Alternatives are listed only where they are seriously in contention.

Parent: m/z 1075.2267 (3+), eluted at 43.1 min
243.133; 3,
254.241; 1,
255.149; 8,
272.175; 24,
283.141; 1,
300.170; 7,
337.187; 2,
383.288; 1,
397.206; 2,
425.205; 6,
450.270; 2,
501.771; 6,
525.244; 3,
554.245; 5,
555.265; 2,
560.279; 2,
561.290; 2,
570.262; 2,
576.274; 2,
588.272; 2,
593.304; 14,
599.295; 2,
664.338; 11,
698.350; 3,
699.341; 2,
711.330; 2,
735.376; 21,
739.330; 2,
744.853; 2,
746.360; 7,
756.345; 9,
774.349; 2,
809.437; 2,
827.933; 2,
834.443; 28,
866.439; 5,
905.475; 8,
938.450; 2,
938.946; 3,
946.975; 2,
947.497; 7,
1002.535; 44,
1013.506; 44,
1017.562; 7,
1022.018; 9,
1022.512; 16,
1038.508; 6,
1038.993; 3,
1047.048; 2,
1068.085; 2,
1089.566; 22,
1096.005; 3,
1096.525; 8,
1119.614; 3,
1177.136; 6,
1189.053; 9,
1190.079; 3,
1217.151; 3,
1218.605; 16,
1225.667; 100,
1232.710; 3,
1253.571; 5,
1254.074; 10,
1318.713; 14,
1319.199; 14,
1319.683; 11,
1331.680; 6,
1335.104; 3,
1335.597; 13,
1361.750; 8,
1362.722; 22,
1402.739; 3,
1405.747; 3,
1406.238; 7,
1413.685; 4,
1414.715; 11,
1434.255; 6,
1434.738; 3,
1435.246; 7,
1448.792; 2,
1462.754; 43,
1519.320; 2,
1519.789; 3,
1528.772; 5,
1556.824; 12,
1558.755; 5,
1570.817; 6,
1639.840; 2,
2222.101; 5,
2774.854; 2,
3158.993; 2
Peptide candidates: {"WLGGSSWPGYVRPLPPAAIESPAVAAPAYSR": "confident, 99%"}
Error: -1.0 ppm; Intensity explained: 59%; Bond coverage: 20 of 30; Protein: Heat shock protein beta-1 (HSPB1, P04792); Location: 45-75; Taxon: Homo sapiens; Precursor neutral mass: 3222.658 Da
Interpreted peaks: 243.133 (int IE), 272.175 (a_2), 300.170 (b_2), 337.187 (int PPAA), 450.270 (int PPAAI), 501.771 (y_10²⁺), 560.279 (a_6), 570.262 (b_6-H2O), 576.274 (y_5-NH3), 588.272 (b_6), 593.304 (y_5), 664.338 (y_6), 735.376 (y_7), 746.360 (a_7), 756.345 (b_7-H2O), 774.349 (b_7), 834.443 (y_8), 905.475 (y_9), 1002.535 (y_10), 1017.562 (y_20²⁺), 1089.566 (y_11), 1177.136 (y_23²⁺), 1217.151 (y_24-NH3²⁺), 1218.605 (y_12), 1225.667 (y_24²⁺), 1318.713 (y_25²⁺), 1331.680 (y_13), 1402.739 (y_14), 1405.747 (y_27²⁺), 1406.238 (y_27²⁺ 13C), 1434.255 (y_28²⁺), 1462.754 (y_29²⁺), 1519.320 (y_30²⁺), 1556.824 (b_14), 1570.817 (y_16), 2222.101 (b_21)

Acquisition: Sample origin: Homo sapiens. Spectra were acquired by HCD fragmentation.